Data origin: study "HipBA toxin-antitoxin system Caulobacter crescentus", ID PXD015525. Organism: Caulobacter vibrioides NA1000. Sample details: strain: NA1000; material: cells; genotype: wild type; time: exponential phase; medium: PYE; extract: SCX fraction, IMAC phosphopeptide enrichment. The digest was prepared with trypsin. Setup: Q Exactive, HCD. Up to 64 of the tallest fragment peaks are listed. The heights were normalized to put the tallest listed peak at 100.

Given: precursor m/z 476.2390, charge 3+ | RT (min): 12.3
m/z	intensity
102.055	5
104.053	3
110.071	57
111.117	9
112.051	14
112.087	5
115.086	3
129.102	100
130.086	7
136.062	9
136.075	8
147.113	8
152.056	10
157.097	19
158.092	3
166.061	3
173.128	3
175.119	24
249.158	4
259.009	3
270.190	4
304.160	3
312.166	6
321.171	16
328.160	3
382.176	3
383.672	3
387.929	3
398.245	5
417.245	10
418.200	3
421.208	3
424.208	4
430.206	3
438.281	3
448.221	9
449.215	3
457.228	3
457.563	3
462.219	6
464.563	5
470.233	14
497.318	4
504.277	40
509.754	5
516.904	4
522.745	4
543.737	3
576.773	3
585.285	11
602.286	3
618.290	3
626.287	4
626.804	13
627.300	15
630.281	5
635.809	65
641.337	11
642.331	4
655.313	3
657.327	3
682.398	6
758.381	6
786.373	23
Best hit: GVTGRDAEHSLER
Certainty: very strong
Intensity explained: 74%
Bond coverage: 10 of 12
Residues whose order the peaks leave open: G4-D6
Marked peaks: y_1 175.12 | y_2 304.16 | y_3 417.25 | y_4 504.28 | y_5 641.34 | y_5^2+ 321.17 | y_7^2+ 421.21 | y_10^2+ 585.29 | y_11^2+ 635.81 | y_11^3+ 424.21 | y_12^3+ 457.23 | b_2 157.10 | b_7 657.33 | b_8 786.37 | b_9^2+ 462.22 | b_12^2+ 626.80 | y_1-17 158.09 | y_5-18^2+ 312.17 | y_10-17^2+ 576.77 | y_11-17^2+ 627.30 | b_12-17^2+ 618.29 | a_2 129.10 | a_8 758.38 | prec-18^3+ 470.23 | int. TGRD 430.21 | Imm-E 102.06 | Imm-H 110.07 | Imm-R-17 112.09 | y_12^3+ isotope 457.56